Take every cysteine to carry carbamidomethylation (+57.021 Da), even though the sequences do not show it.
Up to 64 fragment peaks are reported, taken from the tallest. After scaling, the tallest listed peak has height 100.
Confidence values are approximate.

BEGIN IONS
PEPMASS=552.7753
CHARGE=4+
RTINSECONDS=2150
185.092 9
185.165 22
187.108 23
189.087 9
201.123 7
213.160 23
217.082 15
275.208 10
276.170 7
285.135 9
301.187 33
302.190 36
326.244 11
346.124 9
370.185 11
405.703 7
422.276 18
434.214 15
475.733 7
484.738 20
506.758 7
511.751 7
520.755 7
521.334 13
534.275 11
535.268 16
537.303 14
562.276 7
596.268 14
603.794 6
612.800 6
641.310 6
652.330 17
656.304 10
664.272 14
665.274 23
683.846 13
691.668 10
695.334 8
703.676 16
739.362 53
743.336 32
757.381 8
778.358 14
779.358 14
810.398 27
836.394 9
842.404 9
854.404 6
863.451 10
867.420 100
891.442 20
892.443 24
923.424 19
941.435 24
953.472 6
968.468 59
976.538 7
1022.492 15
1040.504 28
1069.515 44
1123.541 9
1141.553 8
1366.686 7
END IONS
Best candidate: VSEELHFPTVTTGASDDFKK [0.99]
Modifications: none; Molecular formula: C98H150N24O34; Monoisotopic mass: 2207.0746 Da; Matched intensity: 56%; Bond coverage: 14 of 19; Protein match: Mitochondrial respiratory chain complexes assembly protein rca1-like protein (CTHT_0029080, G0S820); Protein positions: 785-804; Taxon: Chaetomium thermophilum; Measured neutral mass: 2207.072 Da
Peaks accounted for:
867.420 → y8
968.468 → y9
739.362 → y6
1069.515 → y10
1040.504 → b9
810.398 → y7
187.108 → b2
484.738 → y9++
422.276 → y3
652.330 → y5
703.676 → y19+++
434.214 → y8++
217.082 → int. SE
1022.492 → b9-H2O
537.303 → y4
683.846 → y13++
370.185 → y6++
275.208 → y2
346.124 → int. SEE
189.087 → int. SE-CO
842.404 → b7
285.135 → int. HF
836.394 → b16++
757.381 → y14++
695.334 → b6
1366.686 → y13
201.123 → int. TV
520.755 → b9++
511.751 → b9-H2O++
276.170 → int. FK
405.703 → y7++
475.733 → y9-H2O++

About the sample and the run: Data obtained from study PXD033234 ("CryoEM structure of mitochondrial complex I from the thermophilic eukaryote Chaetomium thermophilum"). The sample comes from Thermochaetoides thermophila. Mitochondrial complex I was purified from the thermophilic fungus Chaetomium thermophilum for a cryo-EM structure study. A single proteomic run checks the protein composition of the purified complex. Conditions of this sample: material: purified mitochondrial complex I. Peptides were generated by digestion with trypsin. Acquisition details: instrument Orbitrap Fusion Lumos, fragmentation HCD.